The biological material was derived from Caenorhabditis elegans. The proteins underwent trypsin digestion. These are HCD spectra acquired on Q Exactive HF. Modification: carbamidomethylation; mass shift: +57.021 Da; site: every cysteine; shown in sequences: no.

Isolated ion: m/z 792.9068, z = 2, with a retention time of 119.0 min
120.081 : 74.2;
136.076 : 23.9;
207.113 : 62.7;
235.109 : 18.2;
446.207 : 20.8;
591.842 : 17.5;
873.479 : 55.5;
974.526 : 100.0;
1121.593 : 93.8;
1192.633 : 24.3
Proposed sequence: SFGTAFTSAAQVIER (confidence 0.90)
Modified residues: none
Chemical formula: C70H109N19O23
Monoisotopic mass: 1583.7944 Da
Precursor error: +2.9 ppm
Intensity explained: 92%
Taxon: Caenorhabditis elegans
Peak assignments: 974.526 = y_9; 1121.593 = y_10; 120.081 = imm(F); 207.113 = a_2; 873.479 = y_8; 1192.633 = y_11; 446.207 = b_5-18; 235.109 = b_2